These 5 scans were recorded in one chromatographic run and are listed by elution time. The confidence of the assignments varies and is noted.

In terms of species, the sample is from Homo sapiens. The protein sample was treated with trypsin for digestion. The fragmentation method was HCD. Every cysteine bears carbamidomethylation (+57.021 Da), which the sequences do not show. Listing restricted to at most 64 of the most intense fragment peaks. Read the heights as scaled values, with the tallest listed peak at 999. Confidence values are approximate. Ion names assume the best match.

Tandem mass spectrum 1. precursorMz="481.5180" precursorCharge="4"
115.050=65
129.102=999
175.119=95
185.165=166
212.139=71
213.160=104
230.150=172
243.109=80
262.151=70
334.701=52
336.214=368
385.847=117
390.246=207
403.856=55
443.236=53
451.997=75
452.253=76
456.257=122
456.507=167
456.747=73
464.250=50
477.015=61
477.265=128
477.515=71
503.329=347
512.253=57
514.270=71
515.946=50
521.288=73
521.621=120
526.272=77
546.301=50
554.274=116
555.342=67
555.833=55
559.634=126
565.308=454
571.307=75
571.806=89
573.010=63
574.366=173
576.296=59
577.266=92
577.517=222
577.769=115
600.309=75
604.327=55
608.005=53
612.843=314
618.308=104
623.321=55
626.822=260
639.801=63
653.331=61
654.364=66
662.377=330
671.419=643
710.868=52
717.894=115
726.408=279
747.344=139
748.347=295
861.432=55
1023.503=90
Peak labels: 115.05 GG internal; 175.12 y(1); 212.14 b(2)-H2O; 230.15 b(2); 243.11 GGQ internal; 262.15 y(2); 336.21 y(6)++; 390.25 y(3); 456.26 y(17)++++; 456.51 y(17)++++ M+1; 477.02 parent-H2O++++; 477.27 parent-NH3++++; 477.52 parent-NH3++++ M+1; 503.33 y(4); 514.27 b(10)++; 546.30 y(15)+++; 565.31 y(16)+++; 574.37 y(5); 600.31 b(6); 604.33 y(11)-NH3++; 608.01 y(17)+++; 612.84 y(11)++; 618.31 b(12)-NH3++; 626.82 b(12)++; 662.38 y(12)++; 671.42 y(6); 710.87 b(14)++; 717.89 y(13)-NH3++; 726.41 y(13)++
Proposed peptides:
  TKGGQQVDRGPQPALKSR | almost certain

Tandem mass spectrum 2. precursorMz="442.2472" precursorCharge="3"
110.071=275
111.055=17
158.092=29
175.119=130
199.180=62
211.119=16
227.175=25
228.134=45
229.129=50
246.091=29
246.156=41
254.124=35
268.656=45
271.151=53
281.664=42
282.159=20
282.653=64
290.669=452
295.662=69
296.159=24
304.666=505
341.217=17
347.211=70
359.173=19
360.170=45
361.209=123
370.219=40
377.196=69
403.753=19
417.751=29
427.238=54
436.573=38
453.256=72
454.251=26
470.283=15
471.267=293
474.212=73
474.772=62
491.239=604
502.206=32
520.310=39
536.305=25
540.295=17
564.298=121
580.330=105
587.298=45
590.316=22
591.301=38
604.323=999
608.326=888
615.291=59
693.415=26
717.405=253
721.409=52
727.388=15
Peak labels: 110.07 imm. H; 158.09 y(1)-NH3; 175.12 y(1); 199.18 IL-CO internal; 227.18 IL internal; 228.13 LN internal; 229.13 y(2)-NH3; 246.09 NM internal; 246.16 y(2); 254.12 b(2)-NH3; 271.15 b(2); 295.66 b(5)-H2O++; 304.67 b(5)++; 341.22 ILN internal; 359.17 LNM internal; 360.17 y(3)-NH3; 361.21 b(6)++; 370.22 b(3); 377.20 y(3); 417.75 b(7)++; 436.57 parent-NH3+++; 453.26 b(4)-H2O; 471.27 b(4); 474.21 y(4)-NH3; 474.77 b(8)++; 491.24 y(4); 540.30 b(9)++; 580.33 a(5); 587.30 y(5)-NH3; 590.32 b(5)-H2O; 591.30 b(5)-NH3; 604.32 y(5); 608.33 b(5); 693.42 a(6); 717.41 y(6); 721.41 b(6)
Proposed peptides:
  NRVTHILNMAR | almost certain

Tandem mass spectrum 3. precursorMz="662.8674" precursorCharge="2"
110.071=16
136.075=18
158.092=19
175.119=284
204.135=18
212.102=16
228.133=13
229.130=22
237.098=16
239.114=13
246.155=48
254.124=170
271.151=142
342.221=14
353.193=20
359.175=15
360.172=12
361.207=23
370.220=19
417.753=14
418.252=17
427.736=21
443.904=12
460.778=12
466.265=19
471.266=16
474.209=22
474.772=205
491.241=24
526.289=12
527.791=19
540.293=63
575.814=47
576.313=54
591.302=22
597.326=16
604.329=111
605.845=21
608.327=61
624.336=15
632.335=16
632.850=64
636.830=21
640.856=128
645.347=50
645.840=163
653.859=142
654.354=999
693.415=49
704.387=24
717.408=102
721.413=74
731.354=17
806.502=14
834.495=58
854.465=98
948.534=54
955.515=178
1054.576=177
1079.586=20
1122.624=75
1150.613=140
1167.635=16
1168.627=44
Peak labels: 110.07 imm. H; 158.09 y(1)-NH3; 175.12 y(1); 228.13 LN internal; 229.13 y(2)-NH3; 239.11 TH internal; 246.16 y(2); 254.12 b(2)-NH3; 271.15 b(2); 342.22 a(3); 353.19 b(3)-NH3; 359.18 LNM internal; 360.17 y(3)-NH3; 361.21 b(6)++; 370.22 b(3); 417.75 b(7)++; 427.74 y(7)++; 466.27 b(8)-NH3++; 471.27 b(4); 474.21 y(4)-NH3; 474.77 b(8)++; 491.24 y(4); 527.79 y(9)++; 540.29 b(9)++; 575.81 b(10)++; 576.31 b(10)++ M+1; 591.30 b(5)-NH3; 597.33 y(10)-NH3++; 604.33 y(5); 605.85 y(10)++; 608.33 b(5); 653.86 parent-H2O++; 654.35 parent-NH3++; 693.42 a(6); 704.39 b(6)-NH3; 717.41 y(6); 721.41 b(6); 806.50 a(7); 834.50 b(7); 854.47 y(7); 948.53 b(8); 955.52 y(8); 1054.58 y(9); 1079.59 b(9); 1122.62 a(10); 1150.61 b(10)
Proposed peptides:
  NRVTHILNMAR | almost certain

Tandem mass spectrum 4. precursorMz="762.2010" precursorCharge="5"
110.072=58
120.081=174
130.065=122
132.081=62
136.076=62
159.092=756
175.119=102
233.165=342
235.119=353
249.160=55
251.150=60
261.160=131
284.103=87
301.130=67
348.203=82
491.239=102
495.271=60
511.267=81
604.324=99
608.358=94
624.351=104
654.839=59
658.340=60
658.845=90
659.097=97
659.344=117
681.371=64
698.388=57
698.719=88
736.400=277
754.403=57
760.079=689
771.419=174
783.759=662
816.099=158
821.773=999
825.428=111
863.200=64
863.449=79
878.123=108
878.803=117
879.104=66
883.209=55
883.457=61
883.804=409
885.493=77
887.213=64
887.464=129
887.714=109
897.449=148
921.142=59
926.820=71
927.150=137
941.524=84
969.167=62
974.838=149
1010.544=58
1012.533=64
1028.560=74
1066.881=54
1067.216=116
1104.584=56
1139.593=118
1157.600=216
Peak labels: 110.07 imm. H; 120.08 imm. F; 136.08 imm. Y; 159.09 imm. W; 175.12 y(1); 233.17 a(2); 235.12 PH internal; 251.15 HL internal; 261.16 b(2); 301.13 WN internal; 348.20 PHL internal; 491.24 y(4); 495.27 b(4); 511.27 PHLY internal; 604.32 y(5); 608.36 b(5); 624.35 PHLYL internal; 681.37 PHLYLG internal; 698.39 y(17)+++; 698.72 y(17)+++ M+1; 736.40 y(18)+++; 760.08 y(19)+++; 771.42 b(6); 783.76 y(20)+++; 821.77 y(21)+++; 883.80 y(22)+++; 926.82 y(23)+++; 927.15 y(23)+++ M+1; 941.52 b(8); 974.84 y(25)+++; 1010.54 b(9)-H2O; 1012.53 y(26)+++; 1028.56 b(9); 1066.88 y(27)+++; 1067.22 y(27)+++ M+1; 1104.58 y(28)+++; 1157.60 b(10)
Proposed peptides:
  IFPHLYLGSEWNAANLEELQRNRVTHILNMAR picked at isotope +1 | more likely than not
  IFPHLYLGSEWNAANLEELQRN[+0.9840]RVTHILNMAR | less likely
  IFPHLYLGSEWNAAN[+0.9840]LEELQRNRVTHILNMAR | less likely

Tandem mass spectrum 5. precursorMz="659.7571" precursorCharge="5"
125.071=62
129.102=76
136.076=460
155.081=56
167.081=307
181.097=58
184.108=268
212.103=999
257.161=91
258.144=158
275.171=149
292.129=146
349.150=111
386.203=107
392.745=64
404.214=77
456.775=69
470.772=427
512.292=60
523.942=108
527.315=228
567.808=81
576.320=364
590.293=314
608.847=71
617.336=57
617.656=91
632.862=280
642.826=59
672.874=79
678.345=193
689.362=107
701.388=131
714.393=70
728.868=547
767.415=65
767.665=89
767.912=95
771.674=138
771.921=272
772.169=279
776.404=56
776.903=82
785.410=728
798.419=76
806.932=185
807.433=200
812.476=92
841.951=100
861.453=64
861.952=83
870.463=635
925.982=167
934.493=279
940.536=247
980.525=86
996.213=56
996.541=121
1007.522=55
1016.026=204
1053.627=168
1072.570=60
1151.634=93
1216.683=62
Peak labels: 129.10 y(1)-H2O; 136.08 imm. Y; 155.08 PG internal; 184.11 a(2); 212.10 b(2); 257.16 y(2)-H2O; 258.14 y(2)-NH3; 275.17 y(2); 292.13 b(3)-NH3; 349.15 b(4)-NH3; 386.20 y(3)-H2O; 404.21 y(3); 512.29 b(9)++; 523.94 y(13)+++; 567.81 b(10)-NH3++; 576.32 b(10)++; 590.29 y(4); 632.86 b(11)++; 642.83 y(10)++; 678.35 y(11)++; 689.36 y(5); 714.39 b(12)++; 728.87 y(12)++; 776.40 y(13)-H2O++; 776.90 y(13)-NH3++; 785.41 y(13)++; 798.42 b(14)-NH3++; 806.93 b(14)++; 807.43 b(14)++ M+1; 841.95 y(14)++; 861.45 y(15)-H2O++; 861.95 y(15)-NH3++; 870.46 y(15)++; 925.98 y(16)-NH3++; 934.49 y(16)++; 996.21 y(25)+++; 996.54 y(25)+++ M+1; 1016.03 y(17)++; 1072.57 y(18)++; 1151.63 b(10)
Proposed peptides:
  PNPGFLRQLQIYQGILTASRQSHVWEQK | almost certain